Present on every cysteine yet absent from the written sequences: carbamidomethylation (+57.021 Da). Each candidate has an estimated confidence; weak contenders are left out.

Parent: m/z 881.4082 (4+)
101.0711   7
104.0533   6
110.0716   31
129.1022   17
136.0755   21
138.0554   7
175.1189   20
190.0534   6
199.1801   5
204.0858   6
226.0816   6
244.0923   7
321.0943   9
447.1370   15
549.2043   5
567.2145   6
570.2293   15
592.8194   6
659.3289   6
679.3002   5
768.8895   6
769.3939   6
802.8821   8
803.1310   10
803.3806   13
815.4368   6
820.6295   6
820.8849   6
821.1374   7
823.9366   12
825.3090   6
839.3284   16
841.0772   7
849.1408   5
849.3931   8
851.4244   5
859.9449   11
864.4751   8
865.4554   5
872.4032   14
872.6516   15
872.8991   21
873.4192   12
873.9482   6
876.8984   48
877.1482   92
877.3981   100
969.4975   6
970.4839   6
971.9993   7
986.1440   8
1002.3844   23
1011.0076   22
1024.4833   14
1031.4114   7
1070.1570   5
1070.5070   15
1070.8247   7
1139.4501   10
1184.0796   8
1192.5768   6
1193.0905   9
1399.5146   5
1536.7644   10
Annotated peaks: y1 at 175.1189 | y6 at 679.3002 | y7 at 839.3284 | y8 at 1002.3844 | y9 at 1139.4501 | y9++ at 570.2293 | y11 at 1399.5146 | y13++ at 825.3090 | y17++ at 1031.4114 | y25+++ at 986.1440 | y26+++ at 1024.4833 | y27+++ at 1070.1570 | y28++++ at 820.6295 | y29++++ at 849.1408 | b2 at 244.0923 | b5 at 567.2145 | b15++ at 823.9366 | b21++ at 1192.5768 | b22+++ at 841.0772 | b2-H2O at 226.0816 | b5-H2O at 549.2043 | b15-NH3++ at 815.4368 | b16-H2O++ at 864.4751 | b18-H2O++ at 971.9993 | b21-NH3++ at 1184.0796 | precursor-H2O++++ at 876.8984 | precursor-NH3++++ at 877.1482 | imm. Q at 101.0711 | imm. M at 104.0533 | imm. H at 110.0716 | imm. Y at 136.0755 | y28++++ isotope at 820.8849 | y28++++ 2nd isotope at 821.1374 | y29++++ isotope at 849.3931 | precursor-NH3++++ isotope at 877.3981
Best candidate: ENAHDKIRPISSIGQVQSYMEHYCNSSTDR
Assignment confidence: 90%
Alternatives: -
Monoisotopic mass: 3521.6052 Da
Precursor mass error: -0.4 ppm
Intensity explained: 66%
From protein: Sperm acrosome-associated protein 9 (SPACA9, Q96E40)
Position in protein: 34-63
Organism: Homo sapiens
Neutral mass: 3521.604 Da

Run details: The sample was prepared from Homo sapiens. Sample conditions: material: ejaculated spermatozoa. Protease: trypsin. Dissociation method: HCD.